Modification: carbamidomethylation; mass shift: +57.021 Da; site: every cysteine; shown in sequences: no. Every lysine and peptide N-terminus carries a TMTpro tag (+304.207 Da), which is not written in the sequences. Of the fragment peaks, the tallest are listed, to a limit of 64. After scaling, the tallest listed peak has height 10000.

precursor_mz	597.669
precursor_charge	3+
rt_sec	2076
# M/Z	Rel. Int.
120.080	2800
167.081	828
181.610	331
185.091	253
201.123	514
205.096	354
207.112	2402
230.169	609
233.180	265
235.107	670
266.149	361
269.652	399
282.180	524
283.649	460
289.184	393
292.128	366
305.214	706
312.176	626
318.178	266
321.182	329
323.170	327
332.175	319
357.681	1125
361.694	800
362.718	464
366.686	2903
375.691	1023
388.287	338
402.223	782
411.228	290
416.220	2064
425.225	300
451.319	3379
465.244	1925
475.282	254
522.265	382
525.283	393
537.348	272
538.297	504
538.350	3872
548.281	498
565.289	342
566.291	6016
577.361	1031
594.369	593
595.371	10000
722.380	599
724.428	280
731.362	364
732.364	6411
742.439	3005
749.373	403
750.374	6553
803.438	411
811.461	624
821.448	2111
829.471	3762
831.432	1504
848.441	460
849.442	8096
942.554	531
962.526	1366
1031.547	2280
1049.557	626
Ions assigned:
m/z 451.319: y1
m/z 538.350: y2
m/z 595.371: y3
m/z 742.439: y4
m/z 829.471: y5
m/z 942.554: y6
m/z 465.244: b1
m/z 566.291: b2
m/z 750.374: b4
m/z 849.442: b5
m/z 962.526: b6
m/z 1049.557: b7
m/z 577.361: y3-18
m/z 289.184: y3-18^2
m/z 724.428: y4-18
m/z 362.718: y4-18^2
m/z 811.461: y5-18
m/z 548.281: b2-18
m/z 732.364: b4-18
m/z 831.432: b5-18
m/z 1031.547: b7-18
m/z 538.297: a2
m/z 722.380: a4
m/z 821.448: a5
m/z 167.081: int PS-18
m/z 185.091: int PS
m/z 201.123: int IS
m/z 205.096: int FG
m/z 207.112: int SF-28
m/z 235.107: int SF
m/z 292.128: int SFG
m/z 120.080: F immonium
m/z 305.214: tag ion
Peptide call: CTPSVISFGSK
Chance of being right: 99%
Calculated monoisotopic mass: 1789.9894 Da
Bond coverage: 9 of 10
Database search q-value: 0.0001

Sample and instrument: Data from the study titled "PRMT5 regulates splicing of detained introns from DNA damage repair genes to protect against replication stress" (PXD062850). Organism(s): Homo sapiens. Experimental condition: material: Merkel cell carcinoma cells. Proteins were proteolysed with trypsin. Measured on Orbitrap Eclipse (HCD).